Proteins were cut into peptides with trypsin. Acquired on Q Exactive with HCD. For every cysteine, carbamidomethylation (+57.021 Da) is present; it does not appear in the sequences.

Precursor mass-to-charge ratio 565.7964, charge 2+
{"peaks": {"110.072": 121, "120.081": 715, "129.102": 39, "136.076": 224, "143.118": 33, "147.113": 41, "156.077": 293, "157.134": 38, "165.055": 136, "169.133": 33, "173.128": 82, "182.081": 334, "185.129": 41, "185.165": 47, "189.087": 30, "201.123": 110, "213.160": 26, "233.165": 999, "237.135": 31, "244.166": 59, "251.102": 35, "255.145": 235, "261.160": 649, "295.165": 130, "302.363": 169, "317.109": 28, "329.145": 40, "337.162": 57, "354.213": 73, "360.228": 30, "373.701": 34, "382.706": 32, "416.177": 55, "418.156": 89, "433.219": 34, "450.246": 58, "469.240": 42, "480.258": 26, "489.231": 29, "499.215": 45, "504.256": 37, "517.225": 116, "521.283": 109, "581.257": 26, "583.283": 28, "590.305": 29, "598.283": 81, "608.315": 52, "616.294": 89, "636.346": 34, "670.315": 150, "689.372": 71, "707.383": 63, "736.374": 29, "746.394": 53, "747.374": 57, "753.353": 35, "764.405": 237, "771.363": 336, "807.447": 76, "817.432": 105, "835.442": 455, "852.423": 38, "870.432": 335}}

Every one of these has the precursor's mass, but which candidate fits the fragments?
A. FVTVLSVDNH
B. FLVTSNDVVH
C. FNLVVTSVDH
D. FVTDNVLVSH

Result: B, FLVTSNDVVH.

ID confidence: confident
Matched peaks:
mz,ion
156.077,y(1)
255.145,y(2)
354.213,y(3)
469.240,y(4)
583.283,y(5)
670.315,y(6)
771.363,y(7)
870.432,y(8)
261.160,b(2)
360.228,b(3)
237.135,y(2)-H2O
753.353,y(7)-H2O
852.423,y(8)-H2O
233.165,a(2)
173.128,int. VT-CO
185.165,int. LV-CO
189.087,int. TS
201.123,int. VT
213.160,int. LV
317.109,int. SND
329.145,int. NDV
416.177,int. SNDV
418.156,int. TSND
110.072,imm. H
120.081,imm. F